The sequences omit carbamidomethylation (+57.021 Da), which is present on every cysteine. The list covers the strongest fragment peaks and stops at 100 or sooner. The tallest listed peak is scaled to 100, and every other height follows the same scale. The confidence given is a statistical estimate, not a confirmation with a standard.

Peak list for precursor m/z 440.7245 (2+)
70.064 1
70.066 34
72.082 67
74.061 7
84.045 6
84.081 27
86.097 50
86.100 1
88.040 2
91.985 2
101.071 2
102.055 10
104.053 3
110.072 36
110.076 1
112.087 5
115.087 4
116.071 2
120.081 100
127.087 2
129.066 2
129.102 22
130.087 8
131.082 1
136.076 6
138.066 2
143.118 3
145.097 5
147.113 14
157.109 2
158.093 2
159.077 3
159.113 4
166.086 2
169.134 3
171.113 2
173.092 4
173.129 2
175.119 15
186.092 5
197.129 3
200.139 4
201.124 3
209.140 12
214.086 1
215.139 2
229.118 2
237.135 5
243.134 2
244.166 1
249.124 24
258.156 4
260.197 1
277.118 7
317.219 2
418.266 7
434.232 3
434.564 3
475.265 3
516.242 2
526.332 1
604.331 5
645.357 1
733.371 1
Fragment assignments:
| m/z | ion |
|---|---|
| 74.061 | Imm-T |
| 84.045 | Imm-E-H2O |
| 84.081 | Imm-K-NH3 |
| 86.097 | Imm-L/I |
| 88.040 | Imm-D |
| 102.055 | Imm-E |
| 120.081 | Imm-F |
| 129.102 | y1-H2O |
| 130.087 | y1-NH3 |
| 147.113 | y1 |
| 201.124 | y4-NH3^2+ |
| 249.124 | a2 |
| 260.197 | y2 |
| 277.118 | b2 |
| 317.219 | y3 |
| 418.266 | y4 |
| 604.331 | y6 |
| 733.371 | y7 |
ID: FEADTGIK - near certain
Monoisotopic mass: 879.4338 Da
Precursor mass error: +0.7 ppm
Share of listed intensity explained: 52%
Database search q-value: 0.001
Protein match: Maltodextrin-binding protein (malE, A0AAW4AYG6)
Location: 50-57
Precursor neutral mass: 879.434 Da
Order not fixed by the main ion series: A3-D4

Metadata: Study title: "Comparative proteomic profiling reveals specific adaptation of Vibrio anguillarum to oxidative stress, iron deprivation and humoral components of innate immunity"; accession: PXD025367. The sample material stems from Vibrio anguillarum. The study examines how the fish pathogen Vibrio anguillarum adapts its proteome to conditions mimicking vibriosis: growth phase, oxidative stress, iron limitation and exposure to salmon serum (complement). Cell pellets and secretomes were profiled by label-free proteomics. The digest was prepared with trypsin. Mass spectrometer Q Exactive, fragmentation HCD.